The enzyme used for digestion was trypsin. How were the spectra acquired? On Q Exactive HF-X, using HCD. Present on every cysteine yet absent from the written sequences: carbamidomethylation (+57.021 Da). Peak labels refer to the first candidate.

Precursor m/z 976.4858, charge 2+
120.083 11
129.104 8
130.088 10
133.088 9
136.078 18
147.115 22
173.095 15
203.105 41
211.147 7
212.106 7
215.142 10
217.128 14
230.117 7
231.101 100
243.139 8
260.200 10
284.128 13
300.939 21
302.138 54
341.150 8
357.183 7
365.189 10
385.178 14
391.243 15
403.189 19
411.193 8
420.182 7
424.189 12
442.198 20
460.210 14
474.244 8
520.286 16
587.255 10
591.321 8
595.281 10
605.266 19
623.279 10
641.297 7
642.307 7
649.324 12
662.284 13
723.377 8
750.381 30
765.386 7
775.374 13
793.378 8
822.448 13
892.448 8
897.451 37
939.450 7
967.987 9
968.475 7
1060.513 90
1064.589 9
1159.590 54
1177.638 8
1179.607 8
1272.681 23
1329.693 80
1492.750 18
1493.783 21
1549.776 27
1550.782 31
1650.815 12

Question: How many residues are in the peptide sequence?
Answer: Peptide length = 17 residues.

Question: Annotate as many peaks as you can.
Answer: 147.115: y1, 260.200: y2, 391.243: y3, 520.286: y4, 649.324: y5, 750.381: y6, 897.451: y7, 1060.513: y8, 1159.590: y9, 1272.681: y10, 1329.693: y11, 1492.750: y12, 1549.776: y13, 1650.815: y14, 231.101: b2, 302.138: b3, 403.189: b4, 460.210: b5, 623.279: b6, 793.378: b8, 892.448: b9, 129.104: y1-H2O, 130.088: y1-NH3, 284.128: b3-H2O, 385.178: b4-H2O, 442.198: b5-H2O, 605.266: b6-H2O, 662.284: b7-H2O, 775.374: b8-H2O, 203.105: a2, 595.281: a6, 765.386: a8, 173.095: int AT, 212.106: int ATG-H2O, 230.117: int ATG, 120.083: imm F, 136.078: imm Y, 1550.782: y13 isotope

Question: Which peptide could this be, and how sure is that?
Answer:
1. TEATGYGLVYFTEEMLK (0.99)

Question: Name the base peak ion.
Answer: It is b2 at m/z 231.101: the first 2 residues (TE), charge 1+.

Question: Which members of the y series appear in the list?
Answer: y1, y2, y3, y4, y5, y6, y7, y8, y9, y10, y11, y12, y13 and y14.

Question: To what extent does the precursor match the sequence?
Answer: Expected m/z 976.4715; deviation +14.6 ppm.

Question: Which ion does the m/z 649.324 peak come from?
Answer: The peak at m/z 649.324 is the ion y5, which here means the last 5 residues (EEMLK), charge 1+.